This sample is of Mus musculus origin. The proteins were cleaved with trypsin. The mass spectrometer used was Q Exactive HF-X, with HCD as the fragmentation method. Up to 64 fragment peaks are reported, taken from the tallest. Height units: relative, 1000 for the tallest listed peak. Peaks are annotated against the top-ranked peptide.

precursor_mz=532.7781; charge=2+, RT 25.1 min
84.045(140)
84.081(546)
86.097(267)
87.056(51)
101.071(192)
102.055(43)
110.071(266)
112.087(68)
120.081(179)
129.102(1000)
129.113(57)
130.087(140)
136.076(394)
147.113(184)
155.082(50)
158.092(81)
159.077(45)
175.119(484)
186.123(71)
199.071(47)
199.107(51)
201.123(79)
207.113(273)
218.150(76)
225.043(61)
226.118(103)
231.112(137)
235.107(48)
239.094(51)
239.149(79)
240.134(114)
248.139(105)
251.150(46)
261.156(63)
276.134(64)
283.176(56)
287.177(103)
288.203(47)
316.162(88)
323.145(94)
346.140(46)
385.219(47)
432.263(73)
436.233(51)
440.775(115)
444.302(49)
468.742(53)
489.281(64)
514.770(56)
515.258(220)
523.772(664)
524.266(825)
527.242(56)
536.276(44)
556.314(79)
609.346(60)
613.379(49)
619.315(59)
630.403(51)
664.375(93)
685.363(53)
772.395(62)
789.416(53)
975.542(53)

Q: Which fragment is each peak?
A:
mz,ion
175.12,y1 +R
288.20,y2 +I
444.30,y3 +R
287.18,y4(2+) +E
789.42,y6 +SE
276.13,b2 +QF
158.09,y1-17
685.36,y5-17
772.40,y6-17
346.14,b3-17
101.07,a1
248.14,a2
523.77,precursor-18(2+)
524.27,precursor-17(2+)
84.05,immonium E-18
86.10,immonium L/I
102.06,immonium E
112.09,immonium R-17
120.08,immonium F
129.11,immonium R

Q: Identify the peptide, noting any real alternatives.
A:
#1 QFSEERIR (near certain)

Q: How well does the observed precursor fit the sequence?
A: The error is +0.6 ppm relative to the theoretical m/z of 532.7778.